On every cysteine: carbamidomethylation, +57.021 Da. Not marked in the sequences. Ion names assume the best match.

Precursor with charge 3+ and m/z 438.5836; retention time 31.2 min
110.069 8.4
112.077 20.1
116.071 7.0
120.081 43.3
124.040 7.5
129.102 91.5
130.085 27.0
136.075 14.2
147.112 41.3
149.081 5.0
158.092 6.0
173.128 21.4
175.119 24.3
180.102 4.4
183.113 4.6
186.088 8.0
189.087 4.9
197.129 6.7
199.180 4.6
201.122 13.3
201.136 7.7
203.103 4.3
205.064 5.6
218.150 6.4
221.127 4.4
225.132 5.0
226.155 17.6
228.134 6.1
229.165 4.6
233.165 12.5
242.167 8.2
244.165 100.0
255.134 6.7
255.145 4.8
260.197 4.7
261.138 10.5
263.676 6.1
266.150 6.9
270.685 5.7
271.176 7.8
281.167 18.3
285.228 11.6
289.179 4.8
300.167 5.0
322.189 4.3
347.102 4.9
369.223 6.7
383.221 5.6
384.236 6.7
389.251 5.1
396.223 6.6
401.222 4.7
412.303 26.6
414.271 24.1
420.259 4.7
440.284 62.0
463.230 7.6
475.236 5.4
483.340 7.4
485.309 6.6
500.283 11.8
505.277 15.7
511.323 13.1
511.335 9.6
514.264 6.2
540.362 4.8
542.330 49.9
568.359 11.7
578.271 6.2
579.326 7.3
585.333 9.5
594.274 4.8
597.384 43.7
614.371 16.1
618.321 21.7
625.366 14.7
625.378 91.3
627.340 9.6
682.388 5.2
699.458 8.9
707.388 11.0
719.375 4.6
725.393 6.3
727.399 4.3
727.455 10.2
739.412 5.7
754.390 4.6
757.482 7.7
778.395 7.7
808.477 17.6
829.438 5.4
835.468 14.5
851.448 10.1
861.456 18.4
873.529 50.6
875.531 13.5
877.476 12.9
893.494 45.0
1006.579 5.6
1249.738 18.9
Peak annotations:
  147.112 y1+ +K
  244.165 y2+ +P
  414.271 y4+ +GL
  485.309 y5+ +A
  542.330 y6+ +G
  511.335 b5+
  568.359 b6+ +G
  625.378 b7+ +G
  829.438 b9+ +M(+15.99)G
  129.102 y1-H2O+
  130.085 y1-NH3+
  226.155 y2-H2O+
  625.366 y7-CH4SO+
  682.388 y8-CH4SO+
  739.412 y9-CH4SO+
  514.264 y12-NH3++
  893.494 b11-CH4SO+
  1006.579 b12-CH4SO+
  483.340 a5+
  540.362 a6+
  597.384 a7+
  186.088 int AGG
Proposed sequence: LRGIAGGM(+15.99)GAGLPK (0.99)
Modified residues: oxidation on M8; Calculated monoisotopic mass: 1312.7285 Da; Precursor mass error: +0.3 ppm; Share of listed intensity explained: 42%; Precursor neutral mass: 1312.729 Da; Order taken from the database: L1-A5, G11-L12

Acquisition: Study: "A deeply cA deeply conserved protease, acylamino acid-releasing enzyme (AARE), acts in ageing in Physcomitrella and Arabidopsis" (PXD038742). Sample conditions: organism: Physcomitrella patens. Protease for the digest: trypsin. Spectra from Q Exactive.